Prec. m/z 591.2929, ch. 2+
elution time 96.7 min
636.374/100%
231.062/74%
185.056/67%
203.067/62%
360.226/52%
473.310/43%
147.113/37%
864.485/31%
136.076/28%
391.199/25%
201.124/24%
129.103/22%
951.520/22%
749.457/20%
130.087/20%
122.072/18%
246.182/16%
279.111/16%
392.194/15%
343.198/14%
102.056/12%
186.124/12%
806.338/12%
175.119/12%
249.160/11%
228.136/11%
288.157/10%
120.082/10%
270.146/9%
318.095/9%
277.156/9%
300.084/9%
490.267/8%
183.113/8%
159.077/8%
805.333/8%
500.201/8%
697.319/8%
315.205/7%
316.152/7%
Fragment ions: [(147.113, "y1"), (246.182, "y2"), (360.226, "y3"), (473.310, "y4"), (636.374, "y5"), (749.457, "y6"), (864.485, "y7"), (951.520, "y8"), (231.062, "b2"), (318.095, "b3"), (129.103, "y1-H2O"), (130.087, "y1-NH3"), (343.198, "y3-NH3"), (300.084, "b3-H2O"), (805.333, "b7-NH3"), (203.067, "a2"), (228.136, "internal IN"), (249.160, "internal LY-CO"), (277.156, "internal LY"), (316.152, "internal SN(+0.98)L"), (391.199, "internal YIN"), (490.267, "internal YINV"), (136.076, "imm. Y")]
Peptide candidates: {"DDSN(+0.98)LYINVK": 0.99}
Explained intensity: 72%
Backbone bonds with an ion: 8 of 9
Neutral mass: 1180.571 Da

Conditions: Sample organism: Homo sapiens. Sample conditions: method: Q Exactive, LC-MS/MS. The protease used was trypsin. Peptide fragmentation: HCD.